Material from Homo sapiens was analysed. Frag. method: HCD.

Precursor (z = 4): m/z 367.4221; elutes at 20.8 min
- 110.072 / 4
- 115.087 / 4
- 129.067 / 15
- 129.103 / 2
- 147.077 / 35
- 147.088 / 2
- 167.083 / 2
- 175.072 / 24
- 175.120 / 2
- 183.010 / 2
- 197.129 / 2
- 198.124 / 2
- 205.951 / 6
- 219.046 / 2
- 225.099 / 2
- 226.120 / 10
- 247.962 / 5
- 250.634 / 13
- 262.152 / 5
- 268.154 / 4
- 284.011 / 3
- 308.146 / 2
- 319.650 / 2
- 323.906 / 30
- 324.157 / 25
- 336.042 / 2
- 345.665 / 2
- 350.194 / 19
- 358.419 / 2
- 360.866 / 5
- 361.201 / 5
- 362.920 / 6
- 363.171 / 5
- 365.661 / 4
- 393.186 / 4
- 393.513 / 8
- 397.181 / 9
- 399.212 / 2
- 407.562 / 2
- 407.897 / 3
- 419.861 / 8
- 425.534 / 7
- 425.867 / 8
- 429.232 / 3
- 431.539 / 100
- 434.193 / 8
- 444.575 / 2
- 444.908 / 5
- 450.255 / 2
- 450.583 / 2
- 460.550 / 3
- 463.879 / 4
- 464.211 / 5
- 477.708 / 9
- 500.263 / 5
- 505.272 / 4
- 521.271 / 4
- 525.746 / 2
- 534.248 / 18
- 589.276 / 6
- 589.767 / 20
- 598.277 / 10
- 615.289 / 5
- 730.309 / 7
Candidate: SSPQLSHDDTHSR (99%)
Modified residues: none | Chemical formula: C58H91N21O24 | Calculated mass: 1465.6546 Da | Explained intensity: 69% | Bonds covered: 12 of 12 | Protein match: Dystrophin (DMD, P11532) | Residues: 3424-3436 | Neutral mass: 1465.659 Da
Assignments:
  110.07 imm. H
  147.08 a2
  175.07 b2
  175.12 y1
  198.12 int PQ-CO
  225.10 int SH
  226.12 int PQ
  250.63 y4^2+
  262.15 y2
  308.15 y5^2+
  323.91 y11^4+
  324.16 y11^4+ M+1
  345.67 y12^4+
  362.92 p-H2O^4+
  363.17 p-NH3^4+
  365.66 y6^2+
  399.21 y3
  431.54 y11^3+
  434.19 y7^2+
  460.55 y12^3+
  477.71 y8^2+
  500.26 y4
  534.25 y9^2+
  589.28 y10-H2O^2+
  589.77 y10-NH3^2+
  598.28 y10^2+
  615.29 y5
  730.31 y6